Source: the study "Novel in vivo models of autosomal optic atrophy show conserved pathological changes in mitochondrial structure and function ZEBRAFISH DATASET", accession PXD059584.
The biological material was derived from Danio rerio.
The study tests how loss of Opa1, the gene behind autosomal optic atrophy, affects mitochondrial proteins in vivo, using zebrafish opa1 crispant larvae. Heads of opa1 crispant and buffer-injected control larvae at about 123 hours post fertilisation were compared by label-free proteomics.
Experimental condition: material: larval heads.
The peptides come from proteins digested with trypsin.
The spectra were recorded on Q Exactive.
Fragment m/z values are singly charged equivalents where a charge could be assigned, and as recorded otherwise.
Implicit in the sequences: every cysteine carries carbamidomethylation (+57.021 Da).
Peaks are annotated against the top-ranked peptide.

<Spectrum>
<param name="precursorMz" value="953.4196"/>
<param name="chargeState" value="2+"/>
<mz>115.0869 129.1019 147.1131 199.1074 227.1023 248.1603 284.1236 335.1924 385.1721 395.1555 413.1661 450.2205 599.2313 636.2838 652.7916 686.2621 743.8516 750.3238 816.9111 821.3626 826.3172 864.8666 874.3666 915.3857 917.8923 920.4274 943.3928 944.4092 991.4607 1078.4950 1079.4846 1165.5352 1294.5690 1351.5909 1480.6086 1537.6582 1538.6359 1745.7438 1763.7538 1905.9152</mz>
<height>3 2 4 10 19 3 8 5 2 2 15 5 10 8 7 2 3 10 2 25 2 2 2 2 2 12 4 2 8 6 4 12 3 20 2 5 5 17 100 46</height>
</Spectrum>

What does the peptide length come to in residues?
A total of 20 residues.

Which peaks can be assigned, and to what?
147.11: y1 +K | 248.16: y2 +T | 335.19: y3 +S | 450.22: y4 +D | 636.28: y6 +GE | 750.32: y7 +N | 821.36: y8 +A | 920.43: y9 +V | 991.46: y10 +A | 1078.50: y11 +S | 1165.54: y12 +S | 1294.57: y13 +E | 1351.59: y14 +G | 1537.66: y16 +GE | 1763.75: y18 +PE | 917.89: y19²⁺ +A | 915.39: b10 | 129.10: y1-H2O | 1745.74: y18-H2O | 115.09: a2 | 944.41: parent-H2O²⁺ | 199.11: internal-PE-CO | 227.10: internal-PE | 284.12: internal-PEG | 413.17: internal-PEGE | 599.23: internal-PEGEGE

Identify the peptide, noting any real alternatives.
* AAPEGEGESSAVANGEDSTK - near certain

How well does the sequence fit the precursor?
Expected m/z 953.4191; deviation +0.6 ppm.